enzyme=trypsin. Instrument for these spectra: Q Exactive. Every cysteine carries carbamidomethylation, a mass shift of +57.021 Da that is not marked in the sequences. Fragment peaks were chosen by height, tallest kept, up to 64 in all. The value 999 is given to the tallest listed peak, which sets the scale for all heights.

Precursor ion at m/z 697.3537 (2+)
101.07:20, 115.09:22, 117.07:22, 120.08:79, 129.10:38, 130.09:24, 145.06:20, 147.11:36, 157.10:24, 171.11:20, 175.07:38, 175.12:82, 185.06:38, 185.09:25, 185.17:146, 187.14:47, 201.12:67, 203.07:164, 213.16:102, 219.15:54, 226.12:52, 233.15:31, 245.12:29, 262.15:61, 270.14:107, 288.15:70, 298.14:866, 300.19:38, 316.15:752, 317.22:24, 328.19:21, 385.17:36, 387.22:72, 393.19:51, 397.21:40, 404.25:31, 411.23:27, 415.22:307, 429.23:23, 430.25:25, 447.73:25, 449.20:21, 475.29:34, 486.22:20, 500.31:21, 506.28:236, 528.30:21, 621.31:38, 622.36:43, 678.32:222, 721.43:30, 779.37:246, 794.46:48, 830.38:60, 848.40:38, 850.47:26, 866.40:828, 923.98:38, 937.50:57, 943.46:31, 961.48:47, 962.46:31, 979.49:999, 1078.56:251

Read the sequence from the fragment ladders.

With a charge of 2+, the precursor at m/z 697.3537 amounts to 1392.693 Da as a neutral molecule.

y fragments, read from the C-terminus, starting with one water and one proton (19.018):
y1 175.12: +156.10 = R
y2 262.15: +87.03 = S
y3 393.19: +131.04 = M
y4 506.28: +113.09 = L/I
y5 621.31: +115.03 = D
y6 678.32: +57.01 = G
y7 779.37: +101.05 = T
y8 866.40: +87.03 = S
y9 979.49: +113.09 = L/I
y10 1078.56: +99.07 = V
From the last y ion up to MH+: 315.14 = a mass that would fit E + W

b ions in order from the N-terminus, measured from a proton (1.007):
b2 203.07: +202.06 = a mass that would fit A + M, or D + S
b3 316.15: +113.08 = L/I
b4 415.22: +99.07 = V
b5 528.30: +113.08 = L/I

Combined: [202.06 Da]LVLSTGDLMSR. These steps give only the mass of each gap. L = Leu or Ile.

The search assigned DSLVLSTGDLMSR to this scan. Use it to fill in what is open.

- DS: calculated 202.059, observed 202.06
Its calculated mass is 1392.692 Da, and the precursor gives 1392.693.

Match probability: 99%
Ion assignments:
- 175.07: a_2
- 175.12: y_1
- 185.06: b_2-H2O
- 185.17: int. LV-CO
- 201.12: int. SL
- 203.07: b_2
- 213.16: int. LV
- 245.12: y_2-NH3
- 262.15: y_2
- 288.15: a_3
- 298.14: b_3-H2O
- 300.19: int. SLV
- 316.15: b_3
- 387.22: a_4
- 393.19: y_3
- 397.21: b_4-H2O
- 415.22: b_4
- 500.31: a_5
- 506.28: y_4
- 528.30: b_5
- 621.31: y_5
- 678.32: y_6
- 779.37: y_7
- 848.40: y_8-H2O
- 866.40: y_8
- 961.48: y_9-H2O
- 962.46: y_9-NH3
- 979.49: y_9
- 1078.56: y_10